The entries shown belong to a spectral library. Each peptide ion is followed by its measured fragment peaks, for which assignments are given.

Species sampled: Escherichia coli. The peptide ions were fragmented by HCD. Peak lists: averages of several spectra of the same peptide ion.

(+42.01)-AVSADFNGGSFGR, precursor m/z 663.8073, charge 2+
110.07	168	?
120.08	161	immonium F
129.10	300	?
130.09	64	?
134.99	103	?
136.08	161	?
147.11	118	?
157.10	67	?
159.08	67	SA internal
167.12	102	?
171.11	91	?
175.12	199	y1
185.13	999	a2
195.11	147	b2-H2O
201.12	78	?
213.12	336	b2
214.05	63	?
235.12	268	?
244.17	116	?
249.09	92	?
272.17	65	?
274.10	76	SAD internal
282.15	160	b3-H2O
300.16	69	b3
364.12	76	?
486.22	65	b5
580.28	209	y6
600.31	94	?
645.33	223	?
654.84	66	?
655.33	80	?
694.32	265	y7
745.38	66	?
841.39	316	y8
848.44	104	?
912.43	134	?
956.42	346	y9
1027.46	221	y10
1097.49	77	?
1114.49	833	y11
Match confidence: 99%

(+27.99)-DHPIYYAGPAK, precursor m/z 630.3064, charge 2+
120.08	92	?
129.07	66	AG internal
129.10	999	y1-H2O
130.09	163	y1-NH3
136.08	98	immonium Y
147.11	230	y1
157.13	131	?
171.11	80	?
173.13	60	?
175.12	186	?
183.15	143	PI-CO internal
199.11	56	?
210.03	99	?
211.14	78	PI internal
215.14	65	?
218.15	61	y2
225.10	123	?
226.12	126	AGP internal
235.08	76	?
244.13	62	?
253.09	277	a2
260.14	58	?
261.16	125	?
263.08	122	b2-H2O
281.09	324	b2
282.15	65	?
315.20	109	y3
372.22	175	y4
378.14	55	b3
443.26	107	y5
491.23	73	b4
588.37	92	?
606.33	90	y6
654.29	60	b5
769.39	111	y7
802.50	87	?
903.55	74	?
979.53	246	y9
1000.60	285	?
1017.51	61	?
Match confidence: 99%